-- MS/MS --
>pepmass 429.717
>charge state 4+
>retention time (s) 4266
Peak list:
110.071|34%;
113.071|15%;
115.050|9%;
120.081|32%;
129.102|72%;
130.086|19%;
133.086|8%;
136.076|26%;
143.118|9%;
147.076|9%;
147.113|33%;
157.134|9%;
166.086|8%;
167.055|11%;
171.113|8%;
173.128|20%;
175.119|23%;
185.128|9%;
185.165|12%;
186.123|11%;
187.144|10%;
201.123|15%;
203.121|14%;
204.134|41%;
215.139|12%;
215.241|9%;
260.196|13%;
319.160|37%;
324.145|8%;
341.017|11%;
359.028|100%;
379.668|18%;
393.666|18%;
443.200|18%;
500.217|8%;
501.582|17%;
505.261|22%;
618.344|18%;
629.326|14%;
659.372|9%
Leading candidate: GGVGMHHWHVISVN[+0.9840]GK
Chance of being right: 99%
PTMs: deamidation on N14 | Cleavages seen: 8 of 15 | Precursor neutral mass: 1714.839 Da | Order not shown by the fragments: G4-H9, S12-V13
Assignments:
110.071	imm H
115.050	b(2)
129.102	y(1)-H2O
130.086	y(1)-NH3
147.113	y(1)
186.123	a(3)
204.134	y(2)
319.160	y(3)
500.217	b(9)++
501.582	y(13)+++
505.261	y(5)
618.344	y(6)

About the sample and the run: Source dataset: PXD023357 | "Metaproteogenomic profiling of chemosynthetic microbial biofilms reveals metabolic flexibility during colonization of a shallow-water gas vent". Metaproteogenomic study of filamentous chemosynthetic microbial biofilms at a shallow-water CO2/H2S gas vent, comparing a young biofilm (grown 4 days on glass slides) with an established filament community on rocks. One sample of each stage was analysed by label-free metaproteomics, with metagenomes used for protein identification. Sample conditions: organism: microbial mat metagenome (Epsilon- and Gammaproteobacteria); material: filamentous microbial biofilm; setting: shallow-water marine gas vent, about 3 m depth; extract: total protein, Laemmli buffer and urea, in-gel trypsin digest; method: label-free nanoLC-MS/MS, C18, Q Exactive HF, data-dependent acquisition. The protease used was trypsin.